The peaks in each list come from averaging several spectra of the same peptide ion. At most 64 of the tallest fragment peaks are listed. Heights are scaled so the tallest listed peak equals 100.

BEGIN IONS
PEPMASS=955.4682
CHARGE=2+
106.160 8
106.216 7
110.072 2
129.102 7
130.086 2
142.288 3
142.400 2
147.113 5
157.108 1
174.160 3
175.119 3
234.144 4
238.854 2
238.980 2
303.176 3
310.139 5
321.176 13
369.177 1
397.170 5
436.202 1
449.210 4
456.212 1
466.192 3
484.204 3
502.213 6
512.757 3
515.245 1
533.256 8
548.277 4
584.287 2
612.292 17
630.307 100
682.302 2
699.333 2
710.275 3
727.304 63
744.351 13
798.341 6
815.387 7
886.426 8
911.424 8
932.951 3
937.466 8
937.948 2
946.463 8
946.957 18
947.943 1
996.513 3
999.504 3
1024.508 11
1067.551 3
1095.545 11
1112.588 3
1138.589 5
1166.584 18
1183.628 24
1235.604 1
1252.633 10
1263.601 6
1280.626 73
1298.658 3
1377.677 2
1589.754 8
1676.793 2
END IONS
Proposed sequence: RYEYN[Deamidated]ALLAANPPDSSK (99%)
Molecular formula: C84H128N22O29
Cleavages seen: 14 of 16
Protein: Signaling pathway modulator ZraP (zraP, P0AAA9)
Position in protein: 70-86
Protein's organism: Escherichia coli
Fragment annotation:
| m/z | ion |
|---|---|
| 630.307 | y6 |
| 1280.626 | b11 |
| 727.304 | b5 |
| 1183.628 | y12 |
| 1166.584 | b10 |
| 946.957 | prec-NH3²⁺ |
| 744.351 | y7 |
| 321.176 | y3 |
| 1095.545 | b9 |
| 1024.508 | b8 |
| 1252.633 | a11 |
| 911.424 | b7 |
| 1589.754 | b14 |
| 886.426 | y9 |
| 533.256 | y5 |
| 946.463 | prec-H2O²⁺ |
| 815.387 | y8 |
| 129.102 | y1-H2O |
| 798.341 | b6 |
| 1263.601 | b11-NH3 |
| 310.139 | internal-PPD |
| 397.170 | internal-PPDS |
| 1138.589 | a10 |
| 147.113 | y1 |
| 548.277 | b9²⁺ |
| 234.144 | y2 |
| 449.210 | b3 |
| 484.204 | internal-PPDSS |
| 710.275 | b5-NH3 |
| 999.504 | y10 |
| 996.513 | a8 |
| 512.757 | b8²⁺ |
| 1112.588 | y11 |
| 1298.658 | y13 |
| 1067.551 | a9 |
| 130.086 | y1-NH3 |
| 1377.677 | b12 |
| 1676.793 | b15 |
| 436.202 | y4 |
| 515.245 | y5-H2O |

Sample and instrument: In terms of species, the sample is from Escherichia coli. The method of fragmentation was HCD.